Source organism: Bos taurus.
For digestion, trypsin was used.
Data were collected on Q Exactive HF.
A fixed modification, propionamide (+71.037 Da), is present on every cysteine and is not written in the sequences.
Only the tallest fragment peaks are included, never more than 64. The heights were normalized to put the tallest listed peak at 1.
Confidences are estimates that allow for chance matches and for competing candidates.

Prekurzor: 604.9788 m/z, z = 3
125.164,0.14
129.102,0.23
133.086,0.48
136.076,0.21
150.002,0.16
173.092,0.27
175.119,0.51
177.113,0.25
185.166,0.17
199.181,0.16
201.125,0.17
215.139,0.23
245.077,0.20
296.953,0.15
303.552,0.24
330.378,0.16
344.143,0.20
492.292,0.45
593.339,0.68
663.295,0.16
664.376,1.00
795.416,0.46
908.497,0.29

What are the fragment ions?
b2 173.09 | y1 175.12 | internal DE 245.08 | internal DEV 344.14 | y4 492.29 | y5 593.34 | b6 663.30 | y6 664.38 | y7 795.42 | y8 908.50

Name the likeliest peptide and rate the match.
ATFDEVLELMATGFLR 0.99

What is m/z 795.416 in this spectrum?
The ion at m/z 795.416 is y7, corresponding to the last 7 residues (MATGFLR), charge 1+.